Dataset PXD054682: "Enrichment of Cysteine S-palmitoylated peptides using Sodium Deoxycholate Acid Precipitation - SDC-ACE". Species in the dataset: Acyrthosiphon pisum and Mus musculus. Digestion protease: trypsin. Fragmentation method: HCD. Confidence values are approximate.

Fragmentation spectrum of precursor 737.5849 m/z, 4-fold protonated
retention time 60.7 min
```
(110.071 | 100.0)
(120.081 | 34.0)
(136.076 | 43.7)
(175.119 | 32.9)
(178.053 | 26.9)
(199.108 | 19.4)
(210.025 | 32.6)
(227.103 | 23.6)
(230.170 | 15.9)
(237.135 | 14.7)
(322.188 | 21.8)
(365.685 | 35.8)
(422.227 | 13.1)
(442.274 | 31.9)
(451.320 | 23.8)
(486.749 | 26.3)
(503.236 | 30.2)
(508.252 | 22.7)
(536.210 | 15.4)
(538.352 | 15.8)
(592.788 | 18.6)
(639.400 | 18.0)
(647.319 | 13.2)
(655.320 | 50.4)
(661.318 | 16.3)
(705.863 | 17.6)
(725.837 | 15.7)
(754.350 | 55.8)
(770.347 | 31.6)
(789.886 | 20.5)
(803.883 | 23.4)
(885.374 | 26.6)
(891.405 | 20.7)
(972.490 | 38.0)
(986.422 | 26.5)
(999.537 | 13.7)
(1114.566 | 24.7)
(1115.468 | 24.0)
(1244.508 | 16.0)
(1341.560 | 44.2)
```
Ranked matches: {"[TMTpro]-HC[Carbamidomethyl]QLEPDHEGVPEETDDFGEFR": 0.99}
Chemical formula: C120[13C]7H184N32[15N]2O45S
Calculated mass: 2946.3051 Da
Intensity explained: 72%
Taxon: Mus musculus
Annotation:
- 110.071: Imm-H
- 754.350: b10^2+
- 655.320: y5
- 1341.560: y11
- 972.490: b5
- 365.685: b3^2+
- 120.081: Imm-F
- 175.119: y1
- 442.274: b1
- 770.347: y6
- 503.236: b10^3+
- 885.374: y7
- 986.422: y8
- 486.749: b5^2+
- 1115.468: y9
- 227.103: internal EP
- 803.883: b11^2+
- 508.252: y4
- 322.188: y2
- 199.108: internal EP-CO
- 592.788: b7^2+
- 661.318: b8^2+
- 1244.508: y10
- 725.837: b9^2+
- 536.210: internal PDHEG
- 422.227: b4^2+